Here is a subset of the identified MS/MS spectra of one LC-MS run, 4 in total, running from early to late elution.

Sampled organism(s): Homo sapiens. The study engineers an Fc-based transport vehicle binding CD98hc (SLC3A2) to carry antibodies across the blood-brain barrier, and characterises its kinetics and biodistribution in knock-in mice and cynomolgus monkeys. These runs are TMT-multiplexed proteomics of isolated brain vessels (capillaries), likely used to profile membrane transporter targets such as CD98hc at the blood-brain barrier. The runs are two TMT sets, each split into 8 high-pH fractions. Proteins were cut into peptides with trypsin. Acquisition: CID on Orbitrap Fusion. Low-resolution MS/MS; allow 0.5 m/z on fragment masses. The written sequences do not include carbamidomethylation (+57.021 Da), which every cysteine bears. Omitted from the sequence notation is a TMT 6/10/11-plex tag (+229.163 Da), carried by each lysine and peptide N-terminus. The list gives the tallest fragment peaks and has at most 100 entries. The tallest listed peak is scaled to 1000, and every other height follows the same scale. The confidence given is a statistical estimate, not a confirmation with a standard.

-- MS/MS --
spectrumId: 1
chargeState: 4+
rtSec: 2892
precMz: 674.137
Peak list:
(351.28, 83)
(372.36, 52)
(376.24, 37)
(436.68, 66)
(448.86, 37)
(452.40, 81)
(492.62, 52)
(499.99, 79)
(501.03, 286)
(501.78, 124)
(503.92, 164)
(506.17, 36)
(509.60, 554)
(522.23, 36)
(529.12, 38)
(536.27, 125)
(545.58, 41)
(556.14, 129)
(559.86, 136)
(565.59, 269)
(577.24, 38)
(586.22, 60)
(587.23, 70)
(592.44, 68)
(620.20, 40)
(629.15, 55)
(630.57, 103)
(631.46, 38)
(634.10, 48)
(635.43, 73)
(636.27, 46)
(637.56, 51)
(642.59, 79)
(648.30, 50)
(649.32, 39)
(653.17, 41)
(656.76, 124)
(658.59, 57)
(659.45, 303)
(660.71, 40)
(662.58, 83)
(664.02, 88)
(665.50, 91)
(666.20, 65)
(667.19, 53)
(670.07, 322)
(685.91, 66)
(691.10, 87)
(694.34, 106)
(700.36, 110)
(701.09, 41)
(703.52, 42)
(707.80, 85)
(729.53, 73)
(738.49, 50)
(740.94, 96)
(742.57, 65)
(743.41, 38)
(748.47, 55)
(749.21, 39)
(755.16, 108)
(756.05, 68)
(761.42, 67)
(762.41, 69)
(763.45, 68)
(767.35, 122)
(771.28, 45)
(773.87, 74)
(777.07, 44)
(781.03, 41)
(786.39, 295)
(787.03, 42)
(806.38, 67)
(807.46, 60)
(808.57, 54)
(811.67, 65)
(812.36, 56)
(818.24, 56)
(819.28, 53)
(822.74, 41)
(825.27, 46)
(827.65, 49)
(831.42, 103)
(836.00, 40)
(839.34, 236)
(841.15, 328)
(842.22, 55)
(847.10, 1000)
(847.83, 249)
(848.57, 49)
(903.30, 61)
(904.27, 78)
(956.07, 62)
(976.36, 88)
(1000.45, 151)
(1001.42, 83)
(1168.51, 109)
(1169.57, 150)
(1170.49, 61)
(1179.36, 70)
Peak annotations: [(452.40, "y9++ or y4+"), (501.03, "y10++"), (536.27, "y11++"), (587.23, "b1+"), (662.58, "b14+++ or y13++"), (700.36, "b15+++"), (767.35, "b18+++"), (786.39, "b19+++"), (806.38, "y8+"), (847.10, "y17++"), (847.83, "b11++"), (903.30, "y9+"), (976.36, "y19++"), (1000.45, "y10+"), (1168.51, "y12+"), (1169.57, "b6+"), (1170.49, "b6+ iso1")]
Interpretation: KREEAPSLRPAPPPISGGGYR
Posterior probability: 99%
Alternatives: n/a
Share of listed intensity explained: 31%; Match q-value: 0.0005; Source protein: Fibrinogen beta chain (FGB, P02675); Residues the ladder does not order: A5-P6, S7-R9, P14-I15, S16-G18, Y20-R21

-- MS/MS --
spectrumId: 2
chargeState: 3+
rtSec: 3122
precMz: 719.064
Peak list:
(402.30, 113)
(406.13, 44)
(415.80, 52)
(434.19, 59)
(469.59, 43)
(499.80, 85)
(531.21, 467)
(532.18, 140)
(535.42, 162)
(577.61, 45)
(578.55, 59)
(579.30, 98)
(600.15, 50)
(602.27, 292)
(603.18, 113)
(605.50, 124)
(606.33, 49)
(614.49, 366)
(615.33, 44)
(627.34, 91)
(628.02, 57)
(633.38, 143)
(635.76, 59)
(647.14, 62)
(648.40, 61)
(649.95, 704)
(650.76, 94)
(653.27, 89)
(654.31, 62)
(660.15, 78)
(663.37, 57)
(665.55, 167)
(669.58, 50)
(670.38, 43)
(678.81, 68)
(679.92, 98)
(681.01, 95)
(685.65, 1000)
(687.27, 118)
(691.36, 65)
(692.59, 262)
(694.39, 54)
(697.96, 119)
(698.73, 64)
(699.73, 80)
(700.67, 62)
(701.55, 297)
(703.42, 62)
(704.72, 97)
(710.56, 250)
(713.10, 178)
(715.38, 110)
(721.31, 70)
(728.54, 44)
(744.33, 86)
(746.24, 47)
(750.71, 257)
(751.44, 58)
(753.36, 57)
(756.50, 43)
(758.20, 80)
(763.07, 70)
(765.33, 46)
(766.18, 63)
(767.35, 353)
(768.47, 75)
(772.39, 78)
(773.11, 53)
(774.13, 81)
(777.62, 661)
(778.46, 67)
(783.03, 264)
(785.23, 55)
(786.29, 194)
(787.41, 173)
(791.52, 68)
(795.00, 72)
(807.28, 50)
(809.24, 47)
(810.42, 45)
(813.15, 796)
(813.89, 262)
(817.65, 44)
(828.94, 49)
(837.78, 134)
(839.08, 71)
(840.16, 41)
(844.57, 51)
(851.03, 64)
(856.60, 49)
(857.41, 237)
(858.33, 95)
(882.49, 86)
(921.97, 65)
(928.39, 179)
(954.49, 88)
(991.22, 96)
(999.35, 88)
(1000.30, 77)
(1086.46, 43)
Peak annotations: [(434.19, "y4+"), (499.80, "b9++"), (531.21, "y5+"), (532.18, "y5+ iso1"), (535.42, "b10++ or y12-NH3++"), (579.30, "y13++ or b11++"), (602.27, "y6+"), (603.18, "y6+ iso1"), (614.49, "b12++"), (649.95, "b13++"), (663.37, "y15++"), (685.65, "b14++"), (713.10, "p-H2O+++"), (715.38, "y7+"), (777.62, "b16++ or y18++"), (786.29, "y8+"), (813.89, "y19++"), (857.41, "y9+"), (858.33, "y9+ iso1"), (928.39, "y10+"), (991.22, "b21++"), (1086.46, "y12+")]
Interpretation: RSGASAAPAASAAAALAPSATR
Posterior probability: 98%
Alternatives: n/a
Share of listed intensity explained: 43%; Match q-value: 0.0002; Source protein: Isoform 3 of Centromere protein V (CENPV, Q7Z7K6-3); Residues the ladder does not order: R1-G3, A4-A7, P8-A9, S11-A12, S19-T21

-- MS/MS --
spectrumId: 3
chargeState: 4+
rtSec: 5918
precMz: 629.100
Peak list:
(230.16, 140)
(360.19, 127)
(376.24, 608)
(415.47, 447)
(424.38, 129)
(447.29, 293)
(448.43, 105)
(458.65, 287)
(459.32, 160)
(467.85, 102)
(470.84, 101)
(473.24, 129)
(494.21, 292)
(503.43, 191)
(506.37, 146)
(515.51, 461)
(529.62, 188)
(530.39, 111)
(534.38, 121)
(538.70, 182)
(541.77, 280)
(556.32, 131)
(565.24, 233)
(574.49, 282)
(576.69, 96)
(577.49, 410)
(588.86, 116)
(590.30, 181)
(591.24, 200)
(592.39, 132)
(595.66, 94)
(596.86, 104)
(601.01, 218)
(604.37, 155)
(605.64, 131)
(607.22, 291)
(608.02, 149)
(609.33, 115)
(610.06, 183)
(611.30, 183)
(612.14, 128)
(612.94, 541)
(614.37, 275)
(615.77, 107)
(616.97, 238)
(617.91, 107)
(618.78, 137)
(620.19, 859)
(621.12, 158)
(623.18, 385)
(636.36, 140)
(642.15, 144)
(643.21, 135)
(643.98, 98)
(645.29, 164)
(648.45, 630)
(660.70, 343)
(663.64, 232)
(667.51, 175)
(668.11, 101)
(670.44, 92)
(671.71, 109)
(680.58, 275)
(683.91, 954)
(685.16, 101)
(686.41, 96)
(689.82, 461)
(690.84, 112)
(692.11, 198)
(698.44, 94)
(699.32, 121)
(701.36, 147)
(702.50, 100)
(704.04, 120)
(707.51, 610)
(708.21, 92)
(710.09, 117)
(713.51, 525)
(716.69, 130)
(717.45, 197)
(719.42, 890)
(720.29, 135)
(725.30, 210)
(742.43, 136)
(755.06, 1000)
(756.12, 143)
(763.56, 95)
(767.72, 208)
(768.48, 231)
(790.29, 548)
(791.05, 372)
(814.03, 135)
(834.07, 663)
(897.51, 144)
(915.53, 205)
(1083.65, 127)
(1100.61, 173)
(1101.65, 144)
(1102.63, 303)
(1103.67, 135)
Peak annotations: [(376.24, "y1+"), (447.29, "y2+"), (448.43, "y2+ iso1"), (534.38, "y3+"), (591.24, "y4+"), (610.06, "y11++"), (612.94, "b11++"), (645.29, "y12++"), (648.45, "b12++"), (670.44, "b4+"), (683.91, "b13++"), (716.69, "y14++"), (719.42, "y5+"), (720.29, "y5+ iso1"), (755.06, "b15++"), (790.29, "b16++"), (834.07, "b17++")]
Interpretation: LAQQQAAAAAAAAAAASQQGSAK
Posterior probability: 99%
Alternatives: n/a
Share of listed intensity explained: 31%; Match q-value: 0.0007; Source protein: F-box-like/WD repeat-containing protein TBL1XR1 (TBL1XR1, Q9BZK7); Residues the ladder does not order: L1-Q4, Q5-A9

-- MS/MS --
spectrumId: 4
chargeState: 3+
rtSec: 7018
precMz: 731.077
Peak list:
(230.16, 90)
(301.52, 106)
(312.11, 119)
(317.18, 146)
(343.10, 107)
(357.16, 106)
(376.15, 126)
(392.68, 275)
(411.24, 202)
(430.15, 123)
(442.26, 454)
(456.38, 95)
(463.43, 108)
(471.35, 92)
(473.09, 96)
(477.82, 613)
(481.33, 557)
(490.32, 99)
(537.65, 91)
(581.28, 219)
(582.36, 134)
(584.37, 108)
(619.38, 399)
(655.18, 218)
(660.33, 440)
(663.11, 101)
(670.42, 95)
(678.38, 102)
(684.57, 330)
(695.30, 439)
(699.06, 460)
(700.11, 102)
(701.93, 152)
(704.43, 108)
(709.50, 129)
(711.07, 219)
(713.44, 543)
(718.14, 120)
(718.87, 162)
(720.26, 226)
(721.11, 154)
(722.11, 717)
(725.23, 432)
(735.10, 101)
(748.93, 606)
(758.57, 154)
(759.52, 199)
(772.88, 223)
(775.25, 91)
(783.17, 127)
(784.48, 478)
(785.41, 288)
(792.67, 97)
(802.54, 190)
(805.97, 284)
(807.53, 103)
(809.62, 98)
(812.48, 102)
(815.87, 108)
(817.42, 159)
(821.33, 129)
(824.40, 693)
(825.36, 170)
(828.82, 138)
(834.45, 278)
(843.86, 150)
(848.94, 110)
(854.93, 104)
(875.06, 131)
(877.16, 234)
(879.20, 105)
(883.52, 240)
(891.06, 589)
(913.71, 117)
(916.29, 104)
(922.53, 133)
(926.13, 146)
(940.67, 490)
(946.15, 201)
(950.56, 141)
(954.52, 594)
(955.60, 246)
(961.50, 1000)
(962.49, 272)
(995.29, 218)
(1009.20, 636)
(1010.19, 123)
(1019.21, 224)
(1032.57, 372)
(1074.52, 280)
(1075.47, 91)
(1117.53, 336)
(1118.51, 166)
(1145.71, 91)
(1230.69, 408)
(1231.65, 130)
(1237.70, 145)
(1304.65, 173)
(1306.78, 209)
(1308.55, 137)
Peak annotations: [(312.11, "y2+"), (411.24, "y3+"), (471.35, "b2+"), (481.33, "y8++"), (581.28, "y5+"), (584.37, "b3+"), (619.38, "y10++"), (678.38, "y6-NH3+"), (684.57, "b10++"), (695.30, "y6+"), (704.43, "y12++"), (713.44, "b4+"), (725.23, "p-H2O+++"), (748.93, "b11++"), (784.48, "b5+"), (785.41, "b5+ iso1"), (805.97, "b12++"), (824.40, "y7+"), (825.36, "y7+ iso1"), (834.45, "b13++"), (883.52, "b6+"), (891.06, "b14++"), (940.67, "b15++"), (954.52, "b7+"), (955.60, "b7+ iso1"), (961.50, "y8+"), (962.49, "y8+ iso1"), (1009.20, "b16++"), (1074.52, "y9+"), (1075.47, "y9+ iso1"), (1117.53, "b8+"), (1118.51, "b8+ iso1"), (1230.69, "b9+"), (1231.65, "b9+ iso1"), (1237.70, "y10+"), (1308.55, "y11+")]
Interpretation: QILEAVAYLHENGIVHR
Posterior probability: 99%
Alternatives: n/a
Share of listed intensity explained: 52%; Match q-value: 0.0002; Source protein: Calcium/calmodulin-dependent protein kinase type IV (CAMK4, Q16566); Residues the ladder does not order: Q1-I2